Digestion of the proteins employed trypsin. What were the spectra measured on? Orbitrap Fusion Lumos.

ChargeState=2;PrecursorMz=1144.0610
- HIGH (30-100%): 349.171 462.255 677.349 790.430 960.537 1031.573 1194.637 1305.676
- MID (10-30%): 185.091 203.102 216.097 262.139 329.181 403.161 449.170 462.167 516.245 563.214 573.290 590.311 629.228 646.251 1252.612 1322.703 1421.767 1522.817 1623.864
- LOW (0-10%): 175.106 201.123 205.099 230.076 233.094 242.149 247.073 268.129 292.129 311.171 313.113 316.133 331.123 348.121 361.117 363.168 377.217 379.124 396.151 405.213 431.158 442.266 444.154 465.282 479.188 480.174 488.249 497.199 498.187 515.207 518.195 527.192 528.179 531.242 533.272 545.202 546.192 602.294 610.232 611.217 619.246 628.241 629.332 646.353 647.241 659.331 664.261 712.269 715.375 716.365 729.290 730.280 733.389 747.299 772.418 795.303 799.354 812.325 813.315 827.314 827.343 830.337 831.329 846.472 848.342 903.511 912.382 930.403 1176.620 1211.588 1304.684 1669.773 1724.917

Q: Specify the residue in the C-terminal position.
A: K, lysine.

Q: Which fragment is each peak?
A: 262.139 y2 +DK, 349.171 y3 +S, 462.255 y4 +L, 590.311 y5 +Q, 677.349 y6 +S, 790.430 y7 +I, 903.511 y8 +L, 960.537 y9 +G, 1031.573 y10 +A, 1194.637 y11 +Y, 1322.703 y12 +Q, 1421.767 y13 +V, 1522.817 y14 +T, 1623.864 y15 +T, 1724.917 y16 +T, 203.102 b2 +TT, 449.170 b4 +MD, 563.214 b5 +N, 664.261 b6 +T, 573.290 y5-NH3, 659.331 y6-H2O, 772.418 y7-H2O, 1176.620 y11-H2O, 1304.684 y12-H2O, 1305.676 y12-NH3, 185.091 b2-H2O, 316.133 b3-H2O, 431.158 b4-H2O, 545.202 b5-H2O, 546.192 b5-NH3, 646.251 b6-H2O, 647.241 b6-NH3, 747.299 b7-H2O, 848.342 b8-H2O, 175.106 a2, 201.123 int TV, 205.099 int TM-CO, 216.097 int NT, 230.076 int DN, 233.094 int TM, 242.149 int QL, 247.073 int MD, 292.129 int QY, 311.171 int TVQ-H2O, 313.113 int DNT-H2O, 329.181 int TVQ, 331.123 int DNT, 348.121 int TMD, 361.117 int MDN, 363.168 int QYA, 405.213 int YAGL, 442.266 int LISQ, 462.167 int TMDN

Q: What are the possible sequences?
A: TTMDNTTTVQYAGLISQLSDK [confident]

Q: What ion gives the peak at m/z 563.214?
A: You are looking at b5 at m/z 563.214, which corresponds to the first 5 residues (TTMDN), charge 1+.